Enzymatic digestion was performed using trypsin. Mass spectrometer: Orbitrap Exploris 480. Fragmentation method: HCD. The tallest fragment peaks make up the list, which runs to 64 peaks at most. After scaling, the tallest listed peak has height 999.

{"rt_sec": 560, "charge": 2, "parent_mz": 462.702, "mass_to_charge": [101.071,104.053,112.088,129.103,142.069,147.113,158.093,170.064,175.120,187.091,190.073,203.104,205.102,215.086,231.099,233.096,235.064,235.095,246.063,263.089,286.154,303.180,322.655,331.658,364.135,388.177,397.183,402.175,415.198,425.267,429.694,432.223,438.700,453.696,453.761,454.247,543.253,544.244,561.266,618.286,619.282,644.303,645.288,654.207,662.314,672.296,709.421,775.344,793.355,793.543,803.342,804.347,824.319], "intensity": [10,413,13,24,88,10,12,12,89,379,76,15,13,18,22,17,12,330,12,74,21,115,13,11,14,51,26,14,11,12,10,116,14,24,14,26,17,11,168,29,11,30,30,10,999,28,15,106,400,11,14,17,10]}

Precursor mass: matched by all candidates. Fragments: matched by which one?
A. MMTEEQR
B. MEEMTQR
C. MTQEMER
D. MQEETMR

A, which is MMTEEQR. b and y ions matched in the spectrum: 10 for A, 4 for B, 4 for C and 3 for D.

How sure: confident
Ions assigned: 662.314 -> y5 | 104.053 -> immonium M | 793.355 -> y6 | 235.095 -> a2 | 561.266 -> y4 | 432.223 -> y3 | 303.180 -> y2 | 775.344 -> y6-H2O | 175.120 -> y1 | 263.089 -> b2 | 388.177 -> y6-H2O 2+ | 644.303 -> y5-H2O | 645.288 -> y5-NH3 | 397.183 -> y6 2+ | 453.696 -> prec-H2O 2+ | 231.099 -> TE internal | 286.154 -> y2-NH3 | 215.086 -> MT-H2O internal | 543.253 -> y4-H2O | 233.096 -> MT internal | 203.104 -> TE-CO internal | 364.135 -> b3 | 112.088 -> immonium R-NH3 | 205.102 -> MT-CO internal | 322.655 -> y5-H2O 2+ | 158.093 -> y1-NH3 | 544.244 -> y4-NH3 | 415.198 -> y3-NH3 | 331.658 -> y5 2+ | 101.071 -> immonium Q